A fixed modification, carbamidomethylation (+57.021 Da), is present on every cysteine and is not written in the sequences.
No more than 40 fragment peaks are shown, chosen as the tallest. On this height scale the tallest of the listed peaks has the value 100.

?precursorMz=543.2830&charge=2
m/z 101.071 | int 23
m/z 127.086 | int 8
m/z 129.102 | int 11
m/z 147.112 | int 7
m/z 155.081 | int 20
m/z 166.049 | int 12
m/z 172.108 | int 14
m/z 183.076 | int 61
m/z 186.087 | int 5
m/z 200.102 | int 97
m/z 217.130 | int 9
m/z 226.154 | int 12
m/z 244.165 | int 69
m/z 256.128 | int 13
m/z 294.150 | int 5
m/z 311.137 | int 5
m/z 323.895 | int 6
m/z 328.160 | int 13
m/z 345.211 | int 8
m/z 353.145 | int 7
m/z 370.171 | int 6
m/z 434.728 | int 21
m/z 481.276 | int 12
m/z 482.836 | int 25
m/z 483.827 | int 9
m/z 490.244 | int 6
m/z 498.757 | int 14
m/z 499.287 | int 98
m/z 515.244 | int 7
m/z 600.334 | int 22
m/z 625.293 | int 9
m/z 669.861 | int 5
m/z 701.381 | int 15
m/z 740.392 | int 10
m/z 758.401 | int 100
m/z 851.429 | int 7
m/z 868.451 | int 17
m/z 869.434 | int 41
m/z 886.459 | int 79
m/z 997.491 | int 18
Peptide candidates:
1. AQQGTTPGTPK: secure, 99%
Elemental formula: C45H76N14O17 | Precursor mass error: +0.1 ppm | Cleavages seen: 8 of 10 | Protein: Mannosyl-oligosaccharide glucosidase (MOGS, Q13724) | Residues: 122-132 | Species: Homo sapiens | Neutral mass: 1084.551 Da
Fragment matches:
101.071  imm Q
127.086  int. PG-CO
129.102  y1-H2O
147.112  y1
155.081  int. PG
172.108  a2
183.076  b2-NH3
186.087  int. QG
200.102  b2
226.154  y2-H2O
244.165  y2
256.128  int. TPG
311.137  b3-NH3
328.160  b3
345.211  y3
434.728  y9-H2O^2+
481.276  y5-H2O
498.757  y10-H2O^2+
499.287  y5
600.334  y6
701.381  y7
740.392  y8-H2O
758.401  y8
868.451  y9-H2O
869.434  y9-NH3
886.459  y9
997.491  y10-NH3

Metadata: Derived from Homo sapiens. Fragment ions were generated by HCD.